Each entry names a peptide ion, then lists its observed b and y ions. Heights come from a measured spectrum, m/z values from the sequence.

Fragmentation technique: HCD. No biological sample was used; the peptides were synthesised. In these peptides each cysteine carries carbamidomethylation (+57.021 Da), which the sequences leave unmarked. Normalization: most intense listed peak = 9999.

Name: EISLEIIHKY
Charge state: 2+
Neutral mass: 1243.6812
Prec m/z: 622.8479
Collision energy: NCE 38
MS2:
182.081: 9901 [y1]; 243.134: 5200 [b2]; 310.176: 5297 [y2]; 330.166: 7597 [b3]; 443.250: 4699 [b4]; 447.235: 9999 [y3]; 560.319: 3401 [y4]; 673.403: 2600 [y5]; 802.446: 4299 [y6]; 1002.562: 4799 [y8]

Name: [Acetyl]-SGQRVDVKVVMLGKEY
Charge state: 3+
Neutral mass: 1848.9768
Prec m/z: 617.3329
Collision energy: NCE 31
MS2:
182.081: 1500 [y1]; 311.124: 500 [y2]; 315.130: 100 [b3]; 343.167: 200 [b6++]; 439.219: 1000 [y3]; 456.749: 100 [b8++]; 471.231: 500 [b4]; 496.240: 2500 [y4]; 506.283: 5600 [b9++]; 533.802: 500 [y9++];
555.817: 1500 [b10++]; 570.299: 600 [b5]; 583.336: 2099 [y10++]; 609.324: 2500 [y5]; 621.337: 300 [b11++]; 677.879: 200 [b12++]; 685.326: 9999 [b6]; 706.390: 300 [b13++]; 740.365: 2700 [y6]; 770.437: 1400 [b14++];
784.395: 6498 [b7]; 834.959: 500 [b15++]; 839.433: 2600 [y7]; 912.490: 2700 [b8]; 938.502: 1300 [y8]; 1011.558: 500 [b9]; 1066.597: 200 [y9]; 1110.627: 200 [b10]; 1241.667: 100 [b11]

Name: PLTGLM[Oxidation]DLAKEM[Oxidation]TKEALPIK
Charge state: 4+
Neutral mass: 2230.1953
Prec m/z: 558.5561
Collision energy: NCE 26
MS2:
147.113: 1200 [y1]; 211.144: 2199 [b2]; 312.192: 400 [b3]; 357.250: 600 [y3]; 369.213: 100 [b4]; 482.297: 400 [b5]; 496.622: 500 [y13+++]; 523.799: 200 [y9++]; 541.371: 100 [y5]; 583.976: 400 [y15+++];
587.964: 200 [b16+++]; 588.321: 300 [y10++]; 621.670: 200 [y16+++]; 625.658: 400 [b17+++]; 640.678: 1500 [y17+++]; 652.368: 600 [y11++]; 658.009: 500 [b18+++]; 670.413: 500 [y6]; 674.360: 9999 [y18+++]; 687.887: 1400 [y12++];
695.704: 200 [b19+++]; 712.055: 2400 [y19+++]; 744.360: 700 [b7]; 801.942: 600 [y14++]; 857.444: 200 [b8]; 875.460: 400 [y15++]; 881.442: 200 [b16++]; 928.481: 200 [b9]; 937.984: 400 [b17++]; 960.513: 200 [y17++]

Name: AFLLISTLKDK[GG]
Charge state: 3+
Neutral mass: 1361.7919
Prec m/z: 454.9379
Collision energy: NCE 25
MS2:
219.113: 6498 [b2]; 261.156: 1100 [y1]; 332.197: 2900 [b3]; 359.708: 300 [y5++]; 376.183: 500 [y2]; 403.224: 400 [y6++]; 445.281: 600 [b4]; 459.766: 1600 [y7++]; 504.278: 1600 [y3]; 516.308: 1300 [y8++];
558.365: 100 [b5]; 572.850: 1300 [y9++]; 617.362: 1500 [y4]; 646.385: 200 [y10++]; 718.409: 2400 [y5]; 805.441: 9999 [y6]; 918.525: 4899 [y7]; 1031.609: 600 [y8]